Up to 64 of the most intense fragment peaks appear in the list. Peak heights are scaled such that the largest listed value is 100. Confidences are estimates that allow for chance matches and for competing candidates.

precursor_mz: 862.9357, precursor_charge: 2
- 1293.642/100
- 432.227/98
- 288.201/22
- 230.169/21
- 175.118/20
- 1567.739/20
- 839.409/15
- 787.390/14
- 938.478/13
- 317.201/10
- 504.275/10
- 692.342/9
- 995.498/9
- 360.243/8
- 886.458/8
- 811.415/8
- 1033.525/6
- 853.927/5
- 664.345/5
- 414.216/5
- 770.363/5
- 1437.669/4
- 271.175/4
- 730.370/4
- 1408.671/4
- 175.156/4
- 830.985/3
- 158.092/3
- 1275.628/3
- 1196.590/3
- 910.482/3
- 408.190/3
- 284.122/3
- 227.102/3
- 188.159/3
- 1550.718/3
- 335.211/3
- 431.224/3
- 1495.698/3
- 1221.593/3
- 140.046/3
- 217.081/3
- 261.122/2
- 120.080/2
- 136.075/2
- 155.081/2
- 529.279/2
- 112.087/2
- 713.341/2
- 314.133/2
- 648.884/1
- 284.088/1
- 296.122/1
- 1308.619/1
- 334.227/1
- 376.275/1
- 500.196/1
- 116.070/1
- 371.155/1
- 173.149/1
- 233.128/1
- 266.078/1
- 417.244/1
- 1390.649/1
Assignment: (+229.16)-SDPYFVGPESELR (confidence 0.99)
Error: -3.0 ppm
Matched intensity: 88%
Backbone bonds with an ion: 11 of 12
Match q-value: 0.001
From protein: Uncharacterized protein (NEMVEDRAFT_v1g245862, A7SKF1)
Residues: 139-151
Peptide ends: one end was not made by the enzyme
Explained peaks:
112.087 → immonium R-NH3
120.080 → immonium F
136.075 → immonium Y
155.081 → internal GP
158.092 → y1-NH3+
175.118 → y1+
217.081 → internal ES
227.102 → internal PE
230.169 → tag ion
233.128 → internal PY-CO
261.122 → internal PY
271.175 → y2-NH3+
284.122 → internal GPE
288.201 → y2+
296.122 → internal PES-H2O
314.133 → internal PES
317.201 → b1+
371.155 → internal GPES
408.190 → internal PYF
414.216 → b2-H2O+
417.244 → y3+
432.227 → b2+
504.275 → y4+
529.279 → b3+
664.345 → a4+
692.342 → b4+
713.341 → y6-NH3+
730.370 → y6+
770.363 → y7-NH3+
787.390 → y7+
811.415 → a5+
839.409 → b5+
853.927 → precursor-H2O++
886.458 → y8+
910.482 → a6+
938.478 → b6+
995.498 → b7+
1033.525 → y9+
1196.590 → y10+
1221.593 → b9+
1275.628 → y11-H2O+
1293.642 → y11+
1308.619 → b10+
1390.649 → y12-H2O+
1408.671 → y12+
1437.669 → b11+

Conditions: Sample species: Nematostella vectensis. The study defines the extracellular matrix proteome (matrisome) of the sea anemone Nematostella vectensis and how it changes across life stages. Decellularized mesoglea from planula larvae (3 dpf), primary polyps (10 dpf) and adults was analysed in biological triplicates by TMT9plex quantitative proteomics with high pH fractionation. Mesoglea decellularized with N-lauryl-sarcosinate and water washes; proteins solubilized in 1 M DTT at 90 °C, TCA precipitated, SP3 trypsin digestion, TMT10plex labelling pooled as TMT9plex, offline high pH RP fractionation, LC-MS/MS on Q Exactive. Sample details: material: decellularized mesoglea (extracellular matrix). Enzyme used for proteolysis: trypsin. What were the spectra measured on? Q Exactive.